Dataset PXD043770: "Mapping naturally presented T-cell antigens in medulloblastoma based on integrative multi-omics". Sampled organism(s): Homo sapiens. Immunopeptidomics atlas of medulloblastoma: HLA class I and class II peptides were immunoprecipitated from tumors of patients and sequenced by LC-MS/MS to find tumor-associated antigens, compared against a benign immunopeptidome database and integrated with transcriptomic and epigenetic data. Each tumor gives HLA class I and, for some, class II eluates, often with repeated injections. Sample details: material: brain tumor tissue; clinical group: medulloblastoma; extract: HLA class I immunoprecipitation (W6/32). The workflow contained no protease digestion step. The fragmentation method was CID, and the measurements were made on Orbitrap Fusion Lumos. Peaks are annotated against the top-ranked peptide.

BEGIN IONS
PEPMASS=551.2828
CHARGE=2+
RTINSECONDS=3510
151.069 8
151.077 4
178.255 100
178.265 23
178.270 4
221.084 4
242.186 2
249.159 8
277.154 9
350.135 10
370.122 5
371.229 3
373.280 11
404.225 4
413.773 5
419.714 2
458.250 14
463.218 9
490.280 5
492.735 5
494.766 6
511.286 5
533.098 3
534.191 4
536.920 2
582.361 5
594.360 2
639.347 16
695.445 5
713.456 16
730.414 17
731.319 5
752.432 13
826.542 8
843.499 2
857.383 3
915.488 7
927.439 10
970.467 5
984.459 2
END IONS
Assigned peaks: y4 at 511.29 | y5 at 639.35 | y6 at 752.43 | y7 at 915.49 | y7 2+ at 458.25 | b3 at 350.14 | b4 at 463.22 | b7 at 857.38 | b8 at 970.47
Sequence: DAYIQEHLL
Confidence: 99%
Modifications: none
Molecular formula: C50H76N12O16
Matched intensity: 22%
Backbone bonds with an ion: 6 of 8
Protein: Influenza virus NS1A-binding protein (IVNS1ABP, Q9Y6Y0)